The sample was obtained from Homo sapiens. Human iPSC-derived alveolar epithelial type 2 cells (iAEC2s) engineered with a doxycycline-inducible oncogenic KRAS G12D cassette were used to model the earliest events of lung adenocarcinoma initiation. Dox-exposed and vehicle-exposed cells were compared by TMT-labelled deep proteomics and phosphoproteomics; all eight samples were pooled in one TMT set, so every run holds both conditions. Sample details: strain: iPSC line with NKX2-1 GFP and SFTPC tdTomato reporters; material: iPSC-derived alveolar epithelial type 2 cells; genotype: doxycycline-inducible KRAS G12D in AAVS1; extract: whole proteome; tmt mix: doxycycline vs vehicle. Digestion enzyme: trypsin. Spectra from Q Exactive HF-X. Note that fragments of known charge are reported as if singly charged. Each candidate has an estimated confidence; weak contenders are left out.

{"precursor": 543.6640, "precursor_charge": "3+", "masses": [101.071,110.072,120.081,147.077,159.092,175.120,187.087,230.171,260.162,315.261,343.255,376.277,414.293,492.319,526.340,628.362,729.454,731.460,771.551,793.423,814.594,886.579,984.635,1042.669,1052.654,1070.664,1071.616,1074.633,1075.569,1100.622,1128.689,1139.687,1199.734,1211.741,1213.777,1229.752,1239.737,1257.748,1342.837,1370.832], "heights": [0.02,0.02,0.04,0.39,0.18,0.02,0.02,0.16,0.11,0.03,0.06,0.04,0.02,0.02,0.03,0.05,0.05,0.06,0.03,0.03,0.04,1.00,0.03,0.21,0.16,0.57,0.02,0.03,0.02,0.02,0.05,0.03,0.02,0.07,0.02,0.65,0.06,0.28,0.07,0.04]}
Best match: (tmt)-IAK(tmt)DPSWIIQ [firm]
Molecular formula: C71[13C]8H127N15[15N]2O19
Monoisotopic mass: 1627.9703 Da
Intensity explained: 62%
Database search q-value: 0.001
Protein match: Presequence protease, mitochondrial (PITRM1, Q5JRX3)
Residues: 1028-1037
Organism: Homo sapiens
Ions assigned: 101.071 imm. Q, 147.077 y1, 159.092 imm. W, 230.171 whole tag, 260.162 y2, 315.261 a1, 343.255 b1, 414.293 b2, 492.319 b5²⁺, 771.551 b3, 886.579 b4, 1042.669 a6, 1052.654 b6-H2O, 1070.664 b6